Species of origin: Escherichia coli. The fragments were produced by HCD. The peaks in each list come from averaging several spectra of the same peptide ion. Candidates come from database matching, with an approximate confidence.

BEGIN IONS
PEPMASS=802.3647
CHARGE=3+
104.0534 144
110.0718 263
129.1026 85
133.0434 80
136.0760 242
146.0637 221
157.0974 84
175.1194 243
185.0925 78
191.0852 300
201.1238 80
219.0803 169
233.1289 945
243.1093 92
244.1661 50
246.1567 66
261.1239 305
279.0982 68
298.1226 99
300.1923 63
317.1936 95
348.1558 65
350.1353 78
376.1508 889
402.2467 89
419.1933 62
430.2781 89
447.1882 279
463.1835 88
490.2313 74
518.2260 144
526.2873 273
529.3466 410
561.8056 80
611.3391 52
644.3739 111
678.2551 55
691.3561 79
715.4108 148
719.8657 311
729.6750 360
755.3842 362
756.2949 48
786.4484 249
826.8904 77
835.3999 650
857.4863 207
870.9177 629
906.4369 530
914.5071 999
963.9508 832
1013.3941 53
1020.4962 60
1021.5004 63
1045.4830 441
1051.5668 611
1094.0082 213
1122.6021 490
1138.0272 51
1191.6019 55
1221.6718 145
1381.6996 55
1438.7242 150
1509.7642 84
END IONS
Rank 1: MSPYDAAC[Carbamidomethyl]AGC[Carbamidomethyl]VAHGAAADVLAAR
Estimated confidence: high
Close rivals: nothing close
PTMs: carbamidomethylation on C8 and carbamidomethylation on C11
Elemental formula: C99H157N31O33S3
Theoretical neutral mass: 2404.0722 Da
Share of listed intensity explained: 92%
Backbone bonds with an ion: 22 of 23
Order not shown by the fragments: M1-S2
Fragment annotation: 104.0534 [immonium M]; 110.0718 [immonium H]; 133.0434 [immonium C(cam)]; 136.0760 [immonium Y]; 157.0974 [internal-SP-28]; 175.1194 [y1]; 185.0925 [internal-SP]; 191.0852 [a2]; 219.0803 [b2]; 233.1289 [internal-PY-28]; 246.1567 [y2]; 261.1239 [internal-PY]; 279.0982 [internal-YD]; 298.1226 [b3-18]; 317.1936 [y3]; 348.1558 [internal-SPY]; 350.1353 [internal-YDA]; 376.1508 [internal-PYD]; 430.2781 [y4]; 447.1882 [internal-PYDA]; 463.1835 [internal-SPYD]; 518.2260 [internal-PYDAA]; 526.2873 [y11(2+)]; 529.3466 [y5]; 561.8056 [y12(2+)]; 611.3391 [y13(2+)]; 644.3739 [y6]; 678.2551 [internal-PYDAAC[Carbamidomethyl]]; 691.3561 [y14(2+)]; 715.4108 [y7]; 719.8657 [y15(2+)]; 729.6750 [y22(3+)]; 755.3842 [y16(2+)]; 786.4484 [y8]; 826.8904 [y17-17(2+)]; 835.3999 [y17(2+)]; 857.4863 [y9]; 870.9177 [y18(2+)]; 906.4369 [y19(2+)]; 914.5071 [y10]; 963.9508 [y20(2+)]; 1045.4830 [y21(2+)]; 1051.5668 [y11]; 1094.0082 [y22(2+)]; 1122.6021 [y12]; 1221.6718 [y13]; 1381.6996 [y14]; 1438.7242 [y15]; 1509.7642 [y16]